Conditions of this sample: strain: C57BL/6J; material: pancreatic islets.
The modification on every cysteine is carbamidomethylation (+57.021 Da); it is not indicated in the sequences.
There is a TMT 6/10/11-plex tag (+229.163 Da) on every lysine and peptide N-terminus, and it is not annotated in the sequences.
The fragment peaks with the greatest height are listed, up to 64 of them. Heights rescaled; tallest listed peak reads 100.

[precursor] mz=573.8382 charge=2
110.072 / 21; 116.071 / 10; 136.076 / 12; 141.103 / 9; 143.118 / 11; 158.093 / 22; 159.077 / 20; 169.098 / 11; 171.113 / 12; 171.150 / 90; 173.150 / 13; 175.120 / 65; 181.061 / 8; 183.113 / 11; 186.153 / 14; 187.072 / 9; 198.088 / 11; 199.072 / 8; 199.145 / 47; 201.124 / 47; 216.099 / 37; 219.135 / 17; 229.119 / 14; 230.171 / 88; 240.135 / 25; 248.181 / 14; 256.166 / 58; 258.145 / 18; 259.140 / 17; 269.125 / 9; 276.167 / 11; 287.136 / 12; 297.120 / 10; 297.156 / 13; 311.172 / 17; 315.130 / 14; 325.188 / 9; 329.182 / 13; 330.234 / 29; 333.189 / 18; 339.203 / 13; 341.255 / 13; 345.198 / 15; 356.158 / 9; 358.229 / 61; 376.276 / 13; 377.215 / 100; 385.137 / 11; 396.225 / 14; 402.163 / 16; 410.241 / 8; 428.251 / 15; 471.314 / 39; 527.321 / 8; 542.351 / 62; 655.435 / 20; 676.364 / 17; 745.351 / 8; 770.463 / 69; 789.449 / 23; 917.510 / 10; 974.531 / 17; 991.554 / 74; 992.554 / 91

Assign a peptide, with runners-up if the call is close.
1. QLALN(deam)TTR (confidence 0.99)

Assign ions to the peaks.
y_3 377.215
whole tag 230.171
b_5 770.463
y_1 175.120
b_3 542.351
b_1 358.229
b_2 471.314
a_1 330.234
y_7 789.449
y_1-NH3 158.093
b_4 655.435
y_6 676.364
y_2-NH3 259.140
y_2 276.167

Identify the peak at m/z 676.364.
m/z 676.364 is due to y_6, that is, the last 6 residues (ALNTTR), charge 1+.

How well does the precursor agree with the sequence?
Theoretical m/z = 573.8376, thus error = +1.0 ppm.

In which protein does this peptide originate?
Protein FAM151A (Fam151a, Q8QZW3), residues 315 to 322.

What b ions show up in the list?
b1, b2, b3, b4 and b5.